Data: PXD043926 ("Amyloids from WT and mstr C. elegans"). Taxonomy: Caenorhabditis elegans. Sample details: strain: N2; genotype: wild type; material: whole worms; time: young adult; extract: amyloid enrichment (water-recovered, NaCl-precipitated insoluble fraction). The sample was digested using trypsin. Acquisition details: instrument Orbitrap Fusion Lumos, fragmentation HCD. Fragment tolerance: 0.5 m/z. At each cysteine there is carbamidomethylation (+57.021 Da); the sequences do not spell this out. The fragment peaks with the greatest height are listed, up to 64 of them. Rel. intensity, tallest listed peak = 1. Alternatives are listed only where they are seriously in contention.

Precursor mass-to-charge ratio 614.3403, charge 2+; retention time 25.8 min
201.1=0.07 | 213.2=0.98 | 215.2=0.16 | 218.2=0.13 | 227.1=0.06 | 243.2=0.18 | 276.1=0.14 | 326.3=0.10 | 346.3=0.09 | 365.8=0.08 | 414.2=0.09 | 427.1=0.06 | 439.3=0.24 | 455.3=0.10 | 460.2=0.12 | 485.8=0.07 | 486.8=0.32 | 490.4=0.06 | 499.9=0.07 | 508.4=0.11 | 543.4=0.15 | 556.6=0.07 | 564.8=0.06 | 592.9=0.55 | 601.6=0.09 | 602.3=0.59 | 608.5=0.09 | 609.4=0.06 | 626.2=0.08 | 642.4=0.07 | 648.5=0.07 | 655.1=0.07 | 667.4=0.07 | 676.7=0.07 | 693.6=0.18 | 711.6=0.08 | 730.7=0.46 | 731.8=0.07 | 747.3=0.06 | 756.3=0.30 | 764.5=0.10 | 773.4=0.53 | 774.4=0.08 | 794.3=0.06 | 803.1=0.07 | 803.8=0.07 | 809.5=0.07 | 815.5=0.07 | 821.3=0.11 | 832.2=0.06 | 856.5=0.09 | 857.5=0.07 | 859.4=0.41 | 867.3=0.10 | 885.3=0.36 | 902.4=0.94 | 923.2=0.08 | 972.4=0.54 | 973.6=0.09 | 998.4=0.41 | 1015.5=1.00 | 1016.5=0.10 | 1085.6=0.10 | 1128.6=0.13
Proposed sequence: VLIEK[Carbamyl]YYTR [good, 90%]
Mods: carbamylation on K5; Calculated monoisotopic mass: 1226.6659 Da; Precursor error: +0.1 ppm; Cleavages seen: 7 of 8; Protein match: Small ribosomal subunit protein eS17 (rps-17, O01692); Species: Caenorhabditis elegans; Precursor neutral mass: 1226.666 Da
Peak identities:
201.1=0.07 (?) | 213.2=0.98 (b2) | 215.2=0.16 (?) | 218.2=0.13 (?) | 227.1=0.06 (?) | 243.2=0.18 (?) | 276.1=0.14 (y2) | 326.3=0.10 (b3) | 346.3=0.09 (?) | 365.8=0.08 (?) | 414.2=0.09 (?) | 427.1=0.06 (?) | 439.3=0.24 (y3) | 455.3=0.10 (b4) | 460.2=0.12 (?) | 485.8=0.07 (?) | 486.8=0.32 (?) | 490.4=0.06 (?) | 499.9=0.07 (?) | 508.4=0.11 (y7^2) | 543.4=0.15 (?) | 556.6=0.07 (?) | 564.8=0.06 (y8^2) | 592.9=0.55 (?) | 601.6=0.09 (?) | 602.3=0.59 (y4) | 608.5=0.09 (b5-18) | 609.4=0.06 (?) | 626.2=0.08 (b5) | 642.4=0.07 (?) | 648.5=0.07 (?) | 655.1=0.07 (?) | 667.4=0.07 (?) | 676.7=0.07 (?) | 693.6=0.18 (?) | 711.6=0.08 (?) | 730.7=0.46 (?) | 731.8=0.07 (?) | 747.3=0.06 (?) | 756.3=0.30 (?) | 764.5=0.10 (?) | 773.4=0.53 (y5) | 774.4=0.08 (y5+i) | 794.3=0.06 (?) | 803.1=0.07 (?) | 803.8=0.07 (?) | 809.5=0.07 (?) | 815.5=0.07 (?) | 821.3=0.11 (?) | 832.2=0.06 (?) | 856.5=0.09 (?) | 857.5=0.07 (?) | 859.4=0.41 (?) | 867.3=0.10 (?) | 885.3=0.36 (?) | 902.4=0.94 (y6) | 923.2=0.08 (?) | 972.4=0.54 (?) | 973.6=0.09 (?) | 998.4=0.41 (?) | 1015.5=1.00 (y7) | 1016.5=0.10 (y7+i) | 1085.6=0.10 (?) | 1128.6=0.13 (y8)